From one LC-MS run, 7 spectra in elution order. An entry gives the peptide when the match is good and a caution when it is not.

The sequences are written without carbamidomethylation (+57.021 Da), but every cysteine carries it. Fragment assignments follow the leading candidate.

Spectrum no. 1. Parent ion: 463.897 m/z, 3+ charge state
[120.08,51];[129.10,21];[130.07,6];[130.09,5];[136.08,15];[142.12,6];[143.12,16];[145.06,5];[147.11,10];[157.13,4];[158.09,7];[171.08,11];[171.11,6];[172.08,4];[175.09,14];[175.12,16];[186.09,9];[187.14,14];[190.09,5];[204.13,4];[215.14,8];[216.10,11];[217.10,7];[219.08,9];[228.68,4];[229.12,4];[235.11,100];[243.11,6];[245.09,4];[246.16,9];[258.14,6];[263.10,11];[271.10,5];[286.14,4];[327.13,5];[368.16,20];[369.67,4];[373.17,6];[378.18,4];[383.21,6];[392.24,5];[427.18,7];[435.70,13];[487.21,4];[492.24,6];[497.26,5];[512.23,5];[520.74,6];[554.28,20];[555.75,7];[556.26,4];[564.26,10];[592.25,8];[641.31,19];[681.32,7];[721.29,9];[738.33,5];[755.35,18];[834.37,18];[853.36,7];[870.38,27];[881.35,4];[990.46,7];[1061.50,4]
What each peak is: 187.14 is a2 | 215.14 is b2 | 271.10 is y2 | 368.16 is y3 | 487.21 is y4-H2O | 592.25 is y5 | 721.29 is y6 | 834.37 is y7 | 990.46 is y9 | 1061.50 is y10
Candidates, best first:
- ITNAGVLESHPHD - fairly high

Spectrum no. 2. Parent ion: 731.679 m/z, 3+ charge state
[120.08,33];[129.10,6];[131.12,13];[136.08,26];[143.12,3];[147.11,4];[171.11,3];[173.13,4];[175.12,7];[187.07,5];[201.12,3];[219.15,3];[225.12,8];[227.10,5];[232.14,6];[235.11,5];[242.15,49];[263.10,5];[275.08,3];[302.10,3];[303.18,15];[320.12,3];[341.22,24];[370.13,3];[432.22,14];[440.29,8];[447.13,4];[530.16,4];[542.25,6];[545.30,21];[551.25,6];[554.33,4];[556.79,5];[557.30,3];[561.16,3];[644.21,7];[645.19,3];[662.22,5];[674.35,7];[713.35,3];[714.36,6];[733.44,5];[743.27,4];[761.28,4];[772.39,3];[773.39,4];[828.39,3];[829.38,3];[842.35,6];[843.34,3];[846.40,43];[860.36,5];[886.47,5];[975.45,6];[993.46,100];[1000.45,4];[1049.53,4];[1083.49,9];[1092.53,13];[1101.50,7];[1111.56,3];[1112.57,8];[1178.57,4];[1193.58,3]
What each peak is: 120.08 is immonium F | 173.13 is internal TV-CO | 175.12 is y1 | 187.07 is internal GE | 201.12 is internal TV | 225.12 is b2-NH3 | 232.14 is y2 | 235.11 is internal FD-CO | 242.15 is b2 | 263.10 is internal FD | 275.08 is internal NC | 302.10 is internal DGE | 303.18 is y3 | 320.12 is internal FDG | 341.22 is b3 | 432.22 is y4 | 440.29 is b4 | 447.13 is internal NCN[+0.9840]G | 545.30 is y5 | 554.33 is b5 | 674.35 is y6 | 713.35 is y7-H2O | 714.36 is b6 | 828.39 is y8-H2O | 846.40 is y8 | 975.45 is y9-H2O | 993.46 is y9 | 1000.45 is b9 | 1083.49 is b10-H2O | 1092.53 is y10 | 1101.50 is b10 | 1193.58 is y11
Candidates, best first:
- LQVVNCN[+0.9840]GNTVFDGELEAGR - fairly high
- LQVVNCNGN[+0.9840]TVFDGELEAGR - very low
The peaks do not settle the modification site.

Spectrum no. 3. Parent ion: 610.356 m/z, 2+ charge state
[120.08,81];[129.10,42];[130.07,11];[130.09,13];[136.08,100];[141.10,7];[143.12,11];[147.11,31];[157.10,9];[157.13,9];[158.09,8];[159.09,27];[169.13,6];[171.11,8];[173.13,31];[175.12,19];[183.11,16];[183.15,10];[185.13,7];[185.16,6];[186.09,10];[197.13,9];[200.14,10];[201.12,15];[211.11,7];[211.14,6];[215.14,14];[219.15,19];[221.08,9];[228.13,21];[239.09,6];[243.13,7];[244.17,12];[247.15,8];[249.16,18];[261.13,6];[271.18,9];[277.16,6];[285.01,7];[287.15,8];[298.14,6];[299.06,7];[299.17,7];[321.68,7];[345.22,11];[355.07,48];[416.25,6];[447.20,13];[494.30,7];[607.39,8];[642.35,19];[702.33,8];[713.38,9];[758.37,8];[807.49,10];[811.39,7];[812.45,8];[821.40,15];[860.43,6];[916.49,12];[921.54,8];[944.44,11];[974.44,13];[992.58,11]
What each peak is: 129.10 is y1-H2O | 130.09 is y1-NH3 | 136.08 is immonium Y | 147.11 is y1 | 200.14 is a2 | 211.11 is b2-NH3 | 228.13 is b2 | 271.18 is a3 | 299.17 is b3 | 494.30 is y4 | 607.39 is y5 | 807.49 is y7 | 921.54 is y8 | 992.58 is y9
Candidates, best first:
- LNANSIIYALK - high

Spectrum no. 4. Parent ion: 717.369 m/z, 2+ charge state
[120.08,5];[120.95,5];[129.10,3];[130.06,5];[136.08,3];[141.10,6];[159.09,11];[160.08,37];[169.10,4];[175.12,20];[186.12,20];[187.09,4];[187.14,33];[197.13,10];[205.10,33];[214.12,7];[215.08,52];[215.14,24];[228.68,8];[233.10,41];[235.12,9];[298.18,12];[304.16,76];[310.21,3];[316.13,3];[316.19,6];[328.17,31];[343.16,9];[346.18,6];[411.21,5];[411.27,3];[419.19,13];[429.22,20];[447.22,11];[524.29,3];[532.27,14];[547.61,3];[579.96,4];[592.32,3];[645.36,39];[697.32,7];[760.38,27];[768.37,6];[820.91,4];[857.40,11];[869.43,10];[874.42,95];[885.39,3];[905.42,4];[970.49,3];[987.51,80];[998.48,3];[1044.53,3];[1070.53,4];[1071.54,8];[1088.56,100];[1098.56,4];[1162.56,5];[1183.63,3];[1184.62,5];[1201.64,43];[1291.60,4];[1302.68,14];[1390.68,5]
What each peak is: 175.12 is y1 | 187.14 is internal LT-CO | 197.13 is internal LT-H2O | 215.14 is internal LT | 304.16 is y2 | 316.19 is a3 | 343.16 is internal LND | 419.19 is y3 | 532.27 is y4 | 592.32 is y10-H2O 2+ | 645.36 is y5 | 760.38 is y6 | 857.40 is y7-NH3 | 874.42 is y7 | 970.49 is y8-NH3 | 987.51 is y8 | 1088.56 is y9 | 1183.63 is y10-H2O | 1184.62 is y10-NH3 | 1201.64 is y10
Candidates, best first:
- TELTLNDILDER picked at isotope +2 - fairly high

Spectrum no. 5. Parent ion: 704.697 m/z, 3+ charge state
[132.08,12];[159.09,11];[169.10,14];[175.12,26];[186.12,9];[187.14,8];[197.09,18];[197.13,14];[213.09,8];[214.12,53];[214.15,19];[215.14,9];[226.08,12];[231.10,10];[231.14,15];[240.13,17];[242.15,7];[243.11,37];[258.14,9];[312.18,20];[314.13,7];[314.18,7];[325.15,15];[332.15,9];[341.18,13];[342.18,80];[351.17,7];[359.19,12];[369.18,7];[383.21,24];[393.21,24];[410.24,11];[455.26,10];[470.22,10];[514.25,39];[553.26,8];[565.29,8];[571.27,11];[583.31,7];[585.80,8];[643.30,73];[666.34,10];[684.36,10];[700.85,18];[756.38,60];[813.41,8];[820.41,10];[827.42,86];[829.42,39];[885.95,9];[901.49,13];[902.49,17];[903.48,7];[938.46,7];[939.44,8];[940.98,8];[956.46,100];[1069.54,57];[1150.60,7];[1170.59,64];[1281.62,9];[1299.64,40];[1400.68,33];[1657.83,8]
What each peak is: nothing assigned
Candidates, best first: no confident match

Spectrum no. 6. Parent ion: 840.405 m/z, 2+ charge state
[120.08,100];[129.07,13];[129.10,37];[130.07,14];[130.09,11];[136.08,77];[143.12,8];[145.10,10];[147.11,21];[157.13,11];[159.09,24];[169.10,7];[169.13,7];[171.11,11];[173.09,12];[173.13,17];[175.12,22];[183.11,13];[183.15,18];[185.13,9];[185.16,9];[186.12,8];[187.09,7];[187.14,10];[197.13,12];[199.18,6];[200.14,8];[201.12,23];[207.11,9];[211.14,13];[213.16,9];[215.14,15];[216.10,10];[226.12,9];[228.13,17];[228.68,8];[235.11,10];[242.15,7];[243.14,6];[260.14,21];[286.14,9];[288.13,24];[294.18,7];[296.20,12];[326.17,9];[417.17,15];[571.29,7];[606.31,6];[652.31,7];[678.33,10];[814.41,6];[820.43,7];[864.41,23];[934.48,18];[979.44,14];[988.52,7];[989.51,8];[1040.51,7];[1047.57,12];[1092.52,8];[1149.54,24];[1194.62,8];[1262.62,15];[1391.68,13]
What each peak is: 120.08 is immonium F | 159.09 is immonium W | 175.12 is y1 | 260.14 is a2 | 286.14 is internal GLD | 288.13 is b2 | 417.17 is b3 | 678.33 is y6 | 864.41 is y7 | 979.44 is y8 | 1092.52 is y9 | 1149.54 is y10 | 1262.62 is y11 | 1391.68 is y12
Candidates, best first:
- TWEIGLDWGAFNNR picked at isotope +1 - high

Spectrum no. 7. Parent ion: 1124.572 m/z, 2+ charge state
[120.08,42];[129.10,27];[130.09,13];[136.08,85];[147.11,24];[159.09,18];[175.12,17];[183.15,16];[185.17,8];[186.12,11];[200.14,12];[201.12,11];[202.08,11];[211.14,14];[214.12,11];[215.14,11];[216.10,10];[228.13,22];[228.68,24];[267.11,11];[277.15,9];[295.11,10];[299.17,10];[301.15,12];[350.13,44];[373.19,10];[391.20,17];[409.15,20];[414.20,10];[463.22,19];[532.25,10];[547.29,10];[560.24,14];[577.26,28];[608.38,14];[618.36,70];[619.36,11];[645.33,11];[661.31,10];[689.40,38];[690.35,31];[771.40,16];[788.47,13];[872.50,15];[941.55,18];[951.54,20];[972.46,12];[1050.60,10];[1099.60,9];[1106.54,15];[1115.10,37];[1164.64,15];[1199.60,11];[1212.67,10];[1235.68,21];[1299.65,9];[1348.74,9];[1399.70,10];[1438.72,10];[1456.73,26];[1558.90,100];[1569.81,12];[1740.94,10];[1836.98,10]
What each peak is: 120.08 is immonium F | 129.10 is y1-H2O | 130.09 is y1-NH3 | 136.08 is immonium Y | 147.11 is y1 | 159.09 is immonium W | 267.11 is a2 | 295.11 is b2 | 409.15 is b3 | 972.46 is y8 | 1399.70 is y12 | 1438.72 is y13-H2O | 1456.73 is y13 | 1569.81 is y14
Candidates, best first:
- YMNVGLIGTVNLSNWFAGYK picked at isotope +1 - fairly high

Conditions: enzyme=trypsin. The fragmentation method was HCD, and the measurements were made on Q Exactive HF.